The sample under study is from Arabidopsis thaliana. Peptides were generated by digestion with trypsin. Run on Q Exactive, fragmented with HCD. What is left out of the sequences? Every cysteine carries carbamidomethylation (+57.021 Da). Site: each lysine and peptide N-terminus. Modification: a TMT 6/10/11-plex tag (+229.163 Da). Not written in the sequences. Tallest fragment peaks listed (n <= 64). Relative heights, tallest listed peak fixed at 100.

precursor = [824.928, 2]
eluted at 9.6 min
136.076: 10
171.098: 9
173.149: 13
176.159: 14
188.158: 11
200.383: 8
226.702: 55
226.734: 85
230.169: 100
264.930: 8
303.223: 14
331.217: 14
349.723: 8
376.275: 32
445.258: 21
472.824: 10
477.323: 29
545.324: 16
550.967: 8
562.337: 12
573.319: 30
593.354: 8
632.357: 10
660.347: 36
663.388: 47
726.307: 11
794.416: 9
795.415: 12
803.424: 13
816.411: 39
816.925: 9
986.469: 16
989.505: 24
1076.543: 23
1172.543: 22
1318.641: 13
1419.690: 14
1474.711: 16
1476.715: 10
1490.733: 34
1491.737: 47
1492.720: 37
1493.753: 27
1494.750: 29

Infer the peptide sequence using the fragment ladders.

The precursor m/z of 824.928 at charge 2+ translates to a neutral mass of 1647.841 Da.

In the y series, reading runs from the C-terminus and begins at water plus a proton (19.018):
y1 376.275: +357.257 = K(+229.16)
y2 477.323: +101.048 = T
y? 663.388: +186.065 = possibly W, or A + D, or E + G
y? 989.505: +326.117 = a mass that would fit Y + Y
y? 1076.543: +87.038 = S
y? 1318.641: +242.098 = possibly N + Q
From the end of the y ladder to the whole peptide (MH+): 330.21 = T with the terminal +229.16

b series, N-terminal end first, starting from the mass of a proton (1.007):
b1 331.217: +330.210 = T with the terminal +229.16
b2 445.258: +114.041 = N
b3 573.319: +128.061 = Q
b4 660.347: +87.028 = S
b6 986.469: +326.122 = a mass that would fit Y + Y
b? 1172.543: +186.074 = possibly W, or A + D, or E + G
Mass difference, last b ion to MH+ minus H2O: 458.30 = possibly K(+229.16) + T

Together the steps give TNQS[326.122 Da][186.074 Da]TK, with each open stretch written as its mass.

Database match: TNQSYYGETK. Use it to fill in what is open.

YY accounts for the 326.122 gap (calc. 326.127).
GE accounts for the 186.074 gap (calc. 186.064).
Calculated mass 1647.851 Da; observed 1647.841 Da.

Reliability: high, 99%
Ion assignments: 230.169 = cleaved tag; 663.388 = y4; 816.411 = parent-NH3^2+; 660.347 = b4; 376.275 = y1; 573.319 = b3; 477.323 = y2; 989.505 = y6; 1076.543 = y7; 1172.543 = b8; 445.258 = b2; 986.469 = b6; 545.324 = a3; 303.223 = a1; 331.217 = b1; 1318.641 = y9; 136.076 = imm Y; 632.357 = a4; 816.925 = parent-NH3^2+ isotope